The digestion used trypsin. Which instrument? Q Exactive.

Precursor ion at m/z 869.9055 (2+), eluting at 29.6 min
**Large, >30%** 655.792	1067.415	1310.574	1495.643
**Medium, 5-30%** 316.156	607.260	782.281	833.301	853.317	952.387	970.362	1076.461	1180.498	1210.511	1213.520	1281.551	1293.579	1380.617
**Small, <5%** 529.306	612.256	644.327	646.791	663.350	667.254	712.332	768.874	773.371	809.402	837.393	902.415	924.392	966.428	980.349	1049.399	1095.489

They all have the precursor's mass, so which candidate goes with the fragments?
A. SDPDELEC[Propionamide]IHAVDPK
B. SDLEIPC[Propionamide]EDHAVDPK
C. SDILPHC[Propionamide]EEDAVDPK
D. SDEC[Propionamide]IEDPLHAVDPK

Result: C, SDILPHC[Propionamide]EEDAVDPK.

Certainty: 90%
Assignments:
mz,ion
529.306,y5
607.260,y10++
644.327,y6
646.791,y11-H2O++
655.792,y11++
663.350,b6
667.254,internal PHC[Propionamide]EE
712.332,y12++
768.874,y13++
773.371,y7
782.281,internal PHC[Propionamide]EED
809.402,a7
837.393,b7
902.415,y8
1076.461,y9
1095.489,b9
1210.511,b10
1213.520,y10
1281.551,b11
1310.574,y11
1380.617,b12
1495.643,b13